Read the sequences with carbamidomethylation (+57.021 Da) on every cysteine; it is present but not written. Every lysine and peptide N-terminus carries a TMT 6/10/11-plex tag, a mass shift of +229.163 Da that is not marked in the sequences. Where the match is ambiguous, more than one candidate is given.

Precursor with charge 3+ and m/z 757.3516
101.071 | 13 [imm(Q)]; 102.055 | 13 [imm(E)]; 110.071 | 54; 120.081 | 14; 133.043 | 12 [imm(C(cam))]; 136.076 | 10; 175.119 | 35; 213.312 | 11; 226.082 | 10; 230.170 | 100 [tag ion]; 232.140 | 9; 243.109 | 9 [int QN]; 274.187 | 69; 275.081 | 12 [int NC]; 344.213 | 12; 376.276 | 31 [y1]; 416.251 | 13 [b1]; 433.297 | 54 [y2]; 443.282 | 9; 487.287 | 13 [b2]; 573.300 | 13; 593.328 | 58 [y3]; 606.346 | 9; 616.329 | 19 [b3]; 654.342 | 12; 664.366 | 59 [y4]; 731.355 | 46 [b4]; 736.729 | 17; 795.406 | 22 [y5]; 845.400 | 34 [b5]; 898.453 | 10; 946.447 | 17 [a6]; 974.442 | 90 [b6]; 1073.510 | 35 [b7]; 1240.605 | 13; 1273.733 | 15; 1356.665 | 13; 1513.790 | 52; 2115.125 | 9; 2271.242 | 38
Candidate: WAEDNEVQNCMACGK, 99%
Modified residues: only the fixed ones; Molecular formula: C88[13C]8H150N24[15N]2O31S3; Share of listed intensity explained: 60%; Backbone bonds with an ion: 12 of 14; Source protein: Early endosome antigen 1 (EEA1, Q15075); Species: Homo sapiens; Measured neutral mass: 2269.033 Da

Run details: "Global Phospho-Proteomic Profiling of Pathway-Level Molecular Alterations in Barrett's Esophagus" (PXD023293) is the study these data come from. Organism: Homo sapiens. Sample conditions: material: esophageal biopsy; multiplexed: Barrett's esophagus, paired adjacent normal and non-Barrett's control biopsies. Digest: trypsin. Acquisition was done on Q Exactive HF-X. Fragments with a clear isotope pattern were recalculated as singly charged ions.